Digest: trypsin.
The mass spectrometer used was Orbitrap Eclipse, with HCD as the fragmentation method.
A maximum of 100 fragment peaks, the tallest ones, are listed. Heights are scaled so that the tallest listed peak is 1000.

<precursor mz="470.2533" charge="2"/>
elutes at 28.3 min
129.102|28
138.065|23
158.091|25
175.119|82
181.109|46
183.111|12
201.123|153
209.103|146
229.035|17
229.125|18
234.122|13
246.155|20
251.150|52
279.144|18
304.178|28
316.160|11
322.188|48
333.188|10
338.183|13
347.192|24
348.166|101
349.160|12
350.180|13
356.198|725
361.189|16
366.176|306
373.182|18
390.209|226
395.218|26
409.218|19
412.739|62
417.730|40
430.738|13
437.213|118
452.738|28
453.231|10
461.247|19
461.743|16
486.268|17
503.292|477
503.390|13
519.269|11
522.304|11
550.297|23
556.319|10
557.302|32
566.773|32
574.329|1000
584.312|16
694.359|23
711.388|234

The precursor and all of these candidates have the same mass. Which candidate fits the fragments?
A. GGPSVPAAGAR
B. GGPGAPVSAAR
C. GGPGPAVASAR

C
Matched b and y ions stand at 3 for A, 5 for B and 7 for C.

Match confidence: near certain
Assignments: 574.329 [y6] | 503.292 [y5] | 366.176 [b5] | 437.213 [b6] | 348.166 [b5-H2O] | 175.119 [y1] | 557.302 [y6-NH3] | 158.091 [y1-NH3] | 246.155 [y2] | 409.218 [a6] | 461.247 [parent-H2O²⁺] | 486.268 [y5-NH3] | 461.743 [parent-NH3²⁺] | 338.183 [a5] | 316.160 [y3-NH3] | 333.188 [y3] | 556.319 [y6-H2O]